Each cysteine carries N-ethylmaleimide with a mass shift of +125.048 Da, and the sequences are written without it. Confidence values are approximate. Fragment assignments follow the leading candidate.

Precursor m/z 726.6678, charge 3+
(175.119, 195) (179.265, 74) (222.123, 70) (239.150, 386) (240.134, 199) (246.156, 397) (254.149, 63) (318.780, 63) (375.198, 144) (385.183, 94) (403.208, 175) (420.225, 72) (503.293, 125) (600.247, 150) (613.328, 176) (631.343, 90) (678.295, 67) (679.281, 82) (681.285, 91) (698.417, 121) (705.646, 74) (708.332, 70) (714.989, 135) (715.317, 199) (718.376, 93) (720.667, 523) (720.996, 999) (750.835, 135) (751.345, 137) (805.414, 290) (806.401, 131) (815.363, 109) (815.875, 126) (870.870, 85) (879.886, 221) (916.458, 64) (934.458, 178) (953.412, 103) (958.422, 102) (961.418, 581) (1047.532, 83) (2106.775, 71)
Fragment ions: y1 +R (175.119), y2 +A (246.156), y3 +E (375.198), y4 +K (503.293), y5 +Q (631.343), y6 +S (718.376), y7 +S (805.414), y7++ (403.208), y8 +E (934.458), y9 +L (1047.532), y13++ (750.835), y14++ +E (815.363), y15++ +E (879.886), y16++ +Y (961.418), b3 +QKY (420.225), y8-H2O (916.458), y15-H2O++ (870.870), b2-H2O (239.150), b2-NH3 (240.134), b11-H2O++ (678.295), b16-NH3++ (958.422), precursor-H2O+++ (720.667), precursor-NH3+++ (720.996)
Call: QKYEESQSELESSQKEAR + a sodium ion in place of a proton (+21.982 Da) (site open) - 90%
Observed mass: 2176.982 Da

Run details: The sample was prepared from Rattus norvegicus. Study of how hyperglycemia affects heart sensitivity to ischemia-reperfusion. Isolated rat hearts were perfused ex vivo with normoglycemic or hyperglycemic Krebs-Henseleit buffer and submitted to ischemia-reperfusion, and cardiac mitochondria were analysed by label-free shotgun proteomics. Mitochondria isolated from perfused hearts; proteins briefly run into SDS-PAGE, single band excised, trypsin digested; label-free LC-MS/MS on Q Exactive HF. Conditions of this sample: material: cardiac mitochondria; treatment: ex vivo ischemia-reperfusion; medium: hyperglycemic Krebs-Henseleit buffer. The proteins had been digested by trypsin. The experiment used Q Exactive HF as its mass spectrometer.